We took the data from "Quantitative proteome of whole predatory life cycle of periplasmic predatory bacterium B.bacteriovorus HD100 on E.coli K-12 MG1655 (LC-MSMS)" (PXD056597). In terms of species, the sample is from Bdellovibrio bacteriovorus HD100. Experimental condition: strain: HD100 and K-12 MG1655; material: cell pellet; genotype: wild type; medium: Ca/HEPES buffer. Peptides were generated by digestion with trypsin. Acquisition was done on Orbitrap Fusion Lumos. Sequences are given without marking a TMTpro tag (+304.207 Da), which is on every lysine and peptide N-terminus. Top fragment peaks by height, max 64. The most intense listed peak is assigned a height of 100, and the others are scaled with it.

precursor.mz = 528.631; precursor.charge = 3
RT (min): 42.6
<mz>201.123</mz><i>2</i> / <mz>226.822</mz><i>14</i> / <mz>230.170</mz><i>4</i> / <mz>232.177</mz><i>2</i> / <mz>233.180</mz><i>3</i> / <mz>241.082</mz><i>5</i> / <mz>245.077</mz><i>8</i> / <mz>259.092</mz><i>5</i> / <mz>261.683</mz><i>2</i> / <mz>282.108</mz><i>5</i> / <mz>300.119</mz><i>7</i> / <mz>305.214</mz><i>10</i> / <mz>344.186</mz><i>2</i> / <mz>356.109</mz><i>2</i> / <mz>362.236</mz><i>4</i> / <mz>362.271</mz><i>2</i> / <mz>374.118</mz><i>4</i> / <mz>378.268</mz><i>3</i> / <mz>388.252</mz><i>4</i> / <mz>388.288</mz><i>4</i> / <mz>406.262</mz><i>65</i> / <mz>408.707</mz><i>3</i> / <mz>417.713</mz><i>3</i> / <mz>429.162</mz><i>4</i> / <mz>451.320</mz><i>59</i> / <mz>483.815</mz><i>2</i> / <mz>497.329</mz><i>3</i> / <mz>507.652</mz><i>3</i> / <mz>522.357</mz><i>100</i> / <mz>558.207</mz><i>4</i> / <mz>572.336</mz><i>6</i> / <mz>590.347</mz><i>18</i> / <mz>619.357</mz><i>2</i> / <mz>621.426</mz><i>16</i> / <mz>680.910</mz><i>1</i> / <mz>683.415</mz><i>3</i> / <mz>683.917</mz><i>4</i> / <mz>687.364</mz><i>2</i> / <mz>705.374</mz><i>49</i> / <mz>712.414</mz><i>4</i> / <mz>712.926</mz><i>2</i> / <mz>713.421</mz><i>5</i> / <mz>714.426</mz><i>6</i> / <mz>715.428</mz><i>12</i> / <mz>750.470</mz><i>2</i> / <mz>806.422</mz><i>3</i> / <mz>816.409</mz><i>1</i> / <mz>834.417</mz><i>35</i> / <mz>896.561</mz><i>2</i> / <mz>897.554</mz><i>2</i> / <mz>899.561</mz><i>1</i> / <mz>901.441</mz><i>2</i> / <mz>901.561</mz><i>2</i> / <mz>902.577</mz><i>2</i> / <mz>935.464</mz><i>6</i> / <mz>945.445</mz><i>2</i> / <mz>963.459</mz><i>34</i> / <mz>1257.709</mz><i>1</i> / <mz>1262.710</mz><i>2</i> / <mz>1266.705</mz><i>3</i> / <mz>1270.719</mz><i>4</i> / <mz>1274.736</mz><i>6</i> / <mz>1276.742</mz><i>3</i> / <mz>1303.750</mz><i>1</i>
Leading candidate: TPSDEEVAK (very high)
Modified residues: only the fixed ones
Matched intensity: 79%
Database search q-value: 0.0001
From protein: RNA polymerase sigma factor (fliA, Q6MI54)
Position in protein: 124-132
Protein's organism: Bdellovibrio bacteriovorus
Stretches of unproven order: P2-S3
Fragment annotation:
241.082  EE-H2O internal
245.077  DE internal
259.092  EE internal
261.683  y2 2+
282.108  PSD-H2O internal
300.119  PSD internal
305.214  cleaved tag
356.109  DEE-H2O internal
374.118  DEE internal
378.268  a1
406.262  b1
429.162  PSDE internal
451.320  y1
522.357  y2
558.207  PSDEE internal
572.336  b3-H2O
590.347  b3
621.426  y3
687.364  b4-H2O
705.374  b4
750.470  y4
806.422  a5
816.409  b5-H2O
834.417  b5
935.464  a6
945.445  b6-H2O
963.459  b6